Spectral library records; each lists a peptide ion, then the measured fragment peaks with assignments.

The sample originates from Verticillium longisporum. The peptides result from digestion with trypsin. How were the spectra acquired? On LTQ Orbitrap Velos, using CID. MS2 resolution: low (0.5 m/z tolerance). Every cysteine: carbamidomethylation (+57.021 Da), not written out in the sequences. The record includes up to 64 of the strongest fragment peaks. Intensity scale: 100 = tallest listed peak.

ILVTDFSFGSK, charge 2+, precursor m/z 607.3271
[199.16,4] a2;
[227.08,17] b2;
[277.57,3];
[281.24,5];
[291.34,4];
[326.30,5] b3;
[422.55,3];
[427.06,5];
[438.32,8] y4;
[461.24,4];
[474.15,6];
[476.18,3];
[478.74,3];
[491.53,3];
[494.36,4];
[501.45,4];
[525.22,3] y5;
[527.56,3];
[530.87,4];
[540.81,3];
[542.37,4] b5;
[543.30,4];
[545.27,5];
[552.72,4];
[560.54,3];
[563.38,6];
[572.46,4];
[577.32,4];
[578.34,4];
[579.39,3];
[580.12,3];
[583.12,3];
[588.64,19];
[589.35,29];
[590.36,9];
[592.70,15];
[593.35,6];
[594.31,8];
[598.41,28] prec-H2O++;
[672.31,11] y6;
[689.43,4] b6;
[697.17,4];
[718.00,4];
[722.06,3];
[722.87,6];
[734.61,4];
[745.69,12];
[746.56,17];
[752.89,3];
[755.31,4];
[758.38,6] b7-H2O;
[778.86,4];
[787.33,18] y7;
[802.39,10];
[804.33,6];
[809.37,5];
[810.45,6];
[857.46,3];
[887.92,6];
[888.54,58] y8;
[889.57,4] y8 13C;
[987.38,100] y9;
[988.49,5] y9 13C;
[1100.63,4] y10
Match probability: 99%

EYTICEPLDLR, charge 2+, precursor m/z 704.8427
[288.25,24] y2;
[289.07,3];
[290.25,3];
[293.18,5] b2;
[310.11,2];
[331.74,2];
[358.18,7];
[376.10,10] b3-H2O;
[394.37,3];
[403.28,12] y3;
[423.31,2];
[471.31,5];
[488.99,38];
[506.65,6];
[508.31,10] y8++;
[536.34,5];
[537.43,6];
[558.60,9];
[598.57,3];
[603.27,3];
[613.53,70] y5;
[618.15,3];
[619.20,3];
[621.31,4];
[631.18,5];
[638.59,2];
[640.42,4] y10++;
[649.05,13];
[650.40,3];
[664.35,6];
[666.96,6];
[669.09,2];
[673.51,3];
[676.15,5];
[686.23,9];
[687.15,27];
[688.25,4];
[695.20,19];
[695.99,4];
[742.47,47] y6;
[760.27,3];
[768.63,3];
[778.18,13];
[783.00,4];
[789.49,4];
[796.29,6] b6;
[838.70,4];
[871.40,10];
[872.71,5];
[884.37,3];
[902.49,100] y7;
[903.14,2];
[951.96,4];
[952.58,7];
[988.30,3];
[1015.68,16] y8;
[1065.27,2];
[1100.33,3];
[1103.40,6];
[1116.65,11] y9;
[1119.48,3];
[1121.13,13];
[1121.76,5];
[1234.59,3] b10
Match probability: 99%

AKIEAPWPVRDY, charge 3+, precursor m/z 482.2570
[159.13,4] immonium W;
[200.13,1];
[251.67,3];
[284.15,7];
[305.90,2] b6++;
[325.31,89] y5++;
[351.88,1];
[355.29,16];
[356.24,1];
[368.53,2];
[384.74,16];
[390.00,3];
[393.43,2];
[398.88,46] b7++;
[400.01,2];
[406.89,1];
[424.33,2] b4-H2O;
[425.32,3] b4-NH3;
[433.22,4];
[438.27,1];
[442.25,19] b4;
[447.26,6] b8++;
[449.00,1];
[451.26,1];
[453.45,4];
[454.58,2];
[455.92,3];
[459.63,2];
[463.26,11];
[464.21,7];
[465.43,4];
[466.85,9] y7++;
[467.72,2];
[470.32,4];
[472.64,7];
[473.43,4];
[496.85,2];
[502.29,23] y8++;
[513.37,9] b5;
[516.44,4];
[517.66,2];
[552.29,14] y4;
[575.11,2];
[578.23,2];
[596.45,3];
[597.43,2];
[607.20,2];
[608.32,3];
[610.33,6] b6;
[615.90,3];
[620.66,1];
[623.36,3];
[630.37,2];
[644.09,3];
[649.44,100] y5;
[650.56,4] y5 13C;
[665.21,2];
[687.28,1];
[709.22,2];
[736.38,5];
[778.37,3];
[796.50,40] b7;
[797.62,2] b7 13C;
[835.62,2]
Match probability: 99%

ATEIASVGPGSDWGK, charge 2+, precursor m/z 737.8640
[357.35,4];
[387.47,3];
[415.18,3];
[426.50,3];
[436.23,4];
[450.13,3];
[482.72,2];
[486.17,3];
[505.32,3] y4;
[536.42,3];
[562.06,5];
[573.21,3];
[583.01,15];
[585.19,3];
[592.45,4] y5;
[597.65,4];
[607.69,3];
[622.35,4];
[627.85,4];
[629.20,4];
[634.99,2];
[636.38,6];
[650.56,3];
[654.20,46];
[671.64,5];
[672.42,18] b7;
[674.59,3];
[683.29,7];
[684.24,7];
[688.94,3];
[692.25,3];
[693.26,10];
[694.19,4];
[701.72,5];
[704.19,5];
[710.62,5];
[711.37,18] b8-H2O;
[716.26,5];
[717.28,3];
[719.51,18];
[720.47,11];
[721.40,8];
[725.97,14];
[728.90,16] prec-H2O++;
[796.47,3];
[803.51,100] y8;
[833.57,4];
[874.97,4];
[876.41,3];
[889.57,3];
[891.43,6];
[902.51,11] y9;
[923.51,2];
[942.76,3];
[960.17,3];
[961.06,6];
[970.24,4];
[989.58,26] y10;
[1000.49,9];
[1059.88,5];
[1060.61,11] y11;
[1122.12,3];
[1253.54,5];
[1271.31,6]
Match probability: 99%